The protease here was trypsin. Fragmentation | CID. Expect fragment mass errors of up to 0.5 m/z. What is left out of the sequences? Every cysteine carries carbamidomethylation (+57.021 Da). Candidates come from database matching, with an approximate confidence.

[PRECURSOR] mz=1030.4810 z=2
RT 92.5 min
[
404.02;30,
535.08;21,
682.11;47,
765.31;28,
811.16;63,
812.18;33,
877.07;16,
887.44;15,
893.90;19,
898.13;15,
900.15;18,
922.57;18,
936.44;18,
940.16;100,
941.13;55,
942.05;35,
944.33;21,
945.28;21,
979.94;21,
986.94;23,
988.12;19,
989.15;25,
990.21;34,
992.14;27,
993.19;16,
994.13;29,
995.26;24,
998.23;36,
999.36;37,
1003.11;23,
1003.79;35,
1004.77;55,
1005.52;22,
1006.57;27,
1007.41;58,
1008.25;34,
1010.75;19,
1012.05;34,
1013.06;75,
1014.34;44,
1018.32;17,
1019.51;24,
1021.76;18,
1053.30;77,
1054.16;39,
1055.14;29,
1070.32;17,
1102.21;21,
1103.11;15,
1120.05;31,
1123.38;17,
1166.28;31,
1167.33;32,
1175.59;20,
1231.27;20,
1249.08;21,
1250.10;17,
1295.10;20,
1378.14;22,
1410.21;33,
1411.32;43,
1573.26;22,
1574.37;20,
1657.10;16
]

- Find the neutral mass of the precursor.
  The value is 2058.947 Da, the product of (m/z − 1.00728) and 2.

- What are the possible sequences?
  ATGQEYDELLEEFMSAVK (confident)

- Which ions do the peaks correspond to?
  404.02 [y4], 535.08 [y5], 682.11 [y6], 765.31 [b7], 811.16 [y7], 812.18 [y7 isotope], 877.07 [b8-NH3], 893.90 [b8], 940.16 [y8], 941.13 [y8 isotope], 944.33 [y16 2+], 989.15 [b9-H2O], 1007.41 [b9], 1008.25 [b9 isotope], 1053.30 [y9], 1054.16 [y9 isotope], 1102.21 [b10-H2O], 1103.11 [b10-H2O isotope], 1120.05 [b10], 1166.28 [y10], 1231.27 [b11-H2O], 1378.14 [b12], 1410.21 [y12]

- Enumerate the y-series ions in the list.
  y4, y5, y6, y7, y8, y9, y10, y12 and y16.

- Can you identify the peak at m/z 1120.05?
  That peak, m/z 1120.05, is b10: the first 10 residues (ATGQEYDELL), charge 1+.

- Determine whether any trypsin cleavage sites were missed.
  Count: 0.

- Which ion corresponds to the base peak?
  That's y8 at m/z 940.16, in other words the last 8 residues (EEFMSAVK), charge 1+.